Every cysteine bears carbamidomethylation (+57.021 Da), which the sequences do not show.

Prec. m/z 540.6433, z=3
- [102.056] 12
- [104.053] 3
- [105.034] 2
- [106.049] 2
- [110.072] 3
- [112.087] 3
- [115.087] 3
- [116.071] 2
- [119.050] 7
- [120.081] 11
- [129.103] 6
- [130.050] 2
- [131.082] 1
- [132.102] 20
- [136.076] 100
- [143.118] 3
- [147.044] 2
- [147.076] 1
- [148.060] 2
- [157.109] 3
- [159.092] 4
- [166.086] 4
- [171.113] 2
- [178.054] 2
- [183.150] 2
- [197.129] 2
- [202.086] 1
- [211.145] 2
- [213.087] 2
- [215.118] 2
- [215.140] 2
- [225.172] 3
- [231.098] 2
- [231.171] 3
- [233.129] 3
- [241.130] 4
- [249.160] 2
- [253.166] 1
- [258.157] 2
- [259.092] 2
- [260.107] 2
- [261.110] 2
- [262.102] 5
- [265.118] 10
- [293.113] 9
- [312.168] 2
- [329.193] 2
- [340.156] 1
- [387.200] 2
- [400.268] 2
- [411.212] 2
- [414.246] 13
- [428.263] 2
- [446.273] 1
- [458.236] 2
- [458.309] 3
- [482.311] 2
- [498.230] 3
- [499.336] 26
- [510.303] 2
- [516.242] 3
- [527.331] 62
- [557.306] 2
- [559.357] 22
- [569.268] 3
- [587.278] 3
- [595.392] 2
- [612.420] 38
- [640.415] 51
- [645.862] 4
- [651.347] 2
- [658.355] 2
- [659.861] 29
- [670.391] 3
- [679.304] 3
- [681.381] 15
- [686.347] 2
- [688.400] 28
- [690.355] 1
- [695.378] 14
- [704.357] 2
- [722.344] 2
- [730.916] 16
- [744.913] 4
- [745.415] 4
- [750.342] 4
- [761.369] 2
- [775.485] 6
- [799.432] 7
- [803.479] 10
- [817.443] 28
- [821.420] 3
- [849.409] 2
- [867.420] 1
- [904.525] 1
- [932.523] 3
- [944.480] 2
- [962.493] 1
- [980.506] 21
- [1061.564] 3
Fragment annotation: 132.102 (y1+ +L) | 231.171 (y2+ +V) | 458.309 (y4+ +RA) | 559.357 (y5+ +T) | 688.400 (y6+ +E) | 817.443 (y7+ +E) | 980.506 (y8+ +Y) | 414.246 (b4+) | 527.331 (b5+ +L) | 640.415 (b6+ +I) | 803.479 (b7+ +Y) | 932.523 (b8+ +E) | 1061.564 (b9+ +E) | 659.861 (b11++ +TR) | 695.378 (b12++ +A) | 744.913 (b13++ +V) | 670.391 (y6-H2O+) | 799.432 (y7-H2O+) | 962.493 (y8-H2O+) | 253.166 (b2-NH3+) | 510.303 (b5-NH3+) | 651.347 (b11-NH3++) | 499.336 (a5+) | 612.420 (a6+) | 775.485 (a7+) | 904.525 (a8+) | 143.118 (internal-GL-CO) | 171.113 (internal-GL) | 213.087 (internal-ET-H2O) | 231.098 (internal-ET) | 258.157 (internal-TR) | 259.092 (internal-EE) | 265.118 (internal-YE-CO) | 293.113 (internal-YE) | 329.193 (internal-TRA) | 387.200 (internal-ETR) | 428.263 (internal-TRAV) | 458.236 (internal-ETRA) | 516.242 (internal-EETR) | 102.056 (imm. E) | 112.087 (imm. R-NH3) | 136.076 (imm. Y) | 745.415 (b13++ 13C)
Match: RISGLIYEETRAVL
Estimated confidence: 0.99
Molecular formula: C72H122N20O22
Precursor error: +2.4 ppm
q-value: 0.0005
Residues whose order the peaks leave open: R1-G4

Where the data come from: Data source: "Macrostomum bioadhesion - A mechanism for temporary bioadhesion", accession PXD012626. Organism: Macrostomum lignano. Experimental condition: strain: DV1; material: tail tissue; extract: deglycosylated. The proteins had been digested by Lys-N. Data were collected with HCD fragmentation on Q Exactive.